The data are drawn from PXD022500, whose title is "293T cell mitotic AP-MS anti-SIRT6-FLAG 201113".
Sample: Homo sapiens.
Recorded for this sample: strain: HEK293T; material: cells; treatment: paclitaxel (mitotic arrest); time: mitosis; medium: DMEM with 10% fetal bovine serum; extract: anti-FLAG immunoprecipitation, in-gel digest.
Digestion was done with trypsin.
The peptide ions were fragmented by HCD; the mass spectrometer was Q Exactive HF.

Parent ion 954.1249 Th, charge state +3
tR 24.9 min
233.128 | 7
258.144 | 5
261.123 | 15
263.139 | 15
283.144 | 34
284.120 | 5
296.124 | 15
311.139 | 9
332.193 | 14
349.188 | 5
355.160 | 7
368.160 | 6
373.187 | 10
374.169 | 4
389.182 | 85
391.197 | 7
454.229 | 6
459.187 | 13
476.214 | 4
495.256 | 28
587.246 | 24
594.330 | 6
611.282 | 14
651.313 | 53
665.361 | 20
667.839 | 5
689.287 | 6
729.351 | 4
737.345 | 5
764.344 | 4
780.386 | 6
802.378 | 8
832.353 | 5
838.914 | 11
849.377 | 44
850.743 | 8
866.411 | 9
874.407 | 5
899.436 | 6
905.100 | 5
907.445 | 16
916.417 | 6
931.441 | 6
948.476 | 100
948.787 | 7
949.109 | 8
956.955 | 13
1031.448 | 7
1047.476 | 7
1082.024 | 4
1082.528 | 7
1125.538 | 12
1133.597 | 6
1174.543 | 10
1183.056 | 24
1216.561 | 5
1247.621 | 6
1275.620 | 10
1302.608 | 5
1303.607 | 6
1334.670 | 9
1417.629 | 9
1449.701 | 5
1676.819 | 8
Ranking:
  FYGKN(deam)SSYVHGGLDSNGKPADAVYGQK: confident
PTMs: deamidation on N5 | Calculated mass: 2859.3464 Da | Error: +2.3 ppm | Matched intensity: 53% | Backbone bonds with an ion: 17 of 26 | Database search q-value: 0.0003 | Source protein: Ras GTPase-activating protein-binding protein 1 (G3BP1, Q13283) | Protein positions: 33-59
Fragment matches: 332.193 (y3), 495.256 (y4), 594.330 (y5), 665.361 (y6), 780.386 (y7), 948.476 (y9), 1133.597 (y11), 1334.670 (y13), 667.839 (y13^2+), 1449.701 (y14), 1676.819 (y17), 838.914 (y17^2+), 907.445 (y18^2+), 1082.024 (y21^2+), 1125.538 (y22^2+), 1183.056 (y23^2+), 1275.620 (y25^2+), 850.743 (y25^3+), 905.100 (y26^3+), 311.139 (b2), 368.160 (b3), 611.282 (b5), 1047.476 (b9), 956.955 (b18^2+), 258.144 (y2-NH3), 931.441 (y9-NH3), 1174.543 (b23-H2O^2+), 283.144 (a2), 263.139 (internal YV), 349.188 (internal YGK), 355.160 (internal PADA), 391.197 (internal AVYG), 454.229 (internal PADAV), 1082.528 (y21^2+ isotope)